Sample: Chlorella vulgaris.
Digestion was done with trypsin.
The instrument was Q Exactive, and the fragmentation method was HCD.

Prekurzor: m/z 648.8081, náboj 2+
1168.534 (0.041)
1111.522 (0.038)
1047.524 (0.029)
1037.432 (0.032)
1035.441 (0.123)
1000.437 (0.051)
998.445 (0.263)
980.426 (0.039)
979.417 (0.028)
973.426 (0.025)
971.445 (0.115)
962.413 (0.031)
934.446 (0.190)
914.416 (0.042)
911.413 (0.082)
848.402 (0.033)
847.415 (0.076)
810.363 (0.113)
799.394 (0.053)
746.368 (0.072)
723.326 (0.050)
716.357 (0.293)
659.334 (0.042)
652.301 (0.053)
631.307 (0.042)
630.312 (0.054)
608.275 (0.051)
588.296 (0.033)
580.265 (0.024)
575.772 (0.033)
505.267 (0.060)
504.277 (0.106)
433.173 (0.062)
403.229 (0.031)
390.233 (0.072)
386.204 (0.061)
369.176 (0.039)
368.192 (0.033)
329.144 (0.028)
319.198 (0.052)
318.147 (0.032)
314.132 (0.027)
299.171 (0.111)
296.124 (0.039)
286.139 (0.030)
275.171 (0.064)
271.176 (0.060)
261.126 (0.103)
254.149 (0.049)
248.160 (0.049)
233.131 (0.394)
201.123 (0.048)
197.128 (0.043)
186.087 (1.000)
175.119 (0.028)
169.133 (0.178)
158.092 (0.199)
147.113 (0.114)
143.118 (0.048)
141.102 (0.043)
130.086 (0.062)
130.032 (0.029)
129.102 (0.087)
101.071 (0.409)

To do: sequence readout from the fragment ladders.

The 2+ precursor ion, m/z 648.8081, has neutral mass 1295.602 Da.

Take water plus a proton (19.018) as the start and read the y series from the C-terminus:
y1 147.113: +128.095 = K
y2 248.160: +101.047 = T
y3 319.198: +71.038 = A
y4 390.233: +71.035 = A
y5 505.267: +115.034 = D
y6 652.301: +147.034 = M(+15.99)
y7 723.326: +71.025 = A
y8 810.363: +87.037 = S
y9 911.413: +101.050 = T
y10 998.445: +87.032 = S
y11 1111.522: +113.077 = L/I
y12 1168.534: +57.012 = G
Subtract the last y ion from the whole peptide (MH+): 128.07 = A with the terminal +57.02

b-ion series, N-terminus onward, starting at 1.007 (a proton):
b2 186.087: +185.080 = a gap, perhaps A + N, or G + Q
b3 299.171: +113.084 = L/I
b4 386.204: +87.033 = S

[Carbamidomethyl]-AGISTSAM[Oxidation]DAATK matches; calculated mass 1295.603 Da. Caveat: nothing in these steps tells L from I.

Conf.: fairly high
Assignments: [(101.071, "a1"), (129.102, "y1-H2O"), (130.086, "y1-NH3"), (147.113, "y1"), (158.092, "a2"), (186.087, "b2"), (201.123, "internal IS"), (248.160, "y2"), (271.176, "a3"), (299.171, "b3"), (319.198, "y3"), (368.192, "b4-H2O"), (386.204, "b4"), (390.233, "y4"), (505.267, "y5"), (575.772, "y12-H2O++"), (588.296, "y6-CH4SO"), (652.301, "y6"), (659.334, "y7-CH4SO"), (723.326, "y7"), (746.368, "y8-CH4SO"), (810.363, "y8"), (847.415, "y9-CH4SO"), (911.413, "y9"), (914.416, "b10-CH4SO"), (934.446, "y10-CH4SO"), (980.426, "y10-H2O"), (998.445, "y10"), (1047.524, "y11-CH4SO"), (1111.522, "y11"), (1168.534, "y12")]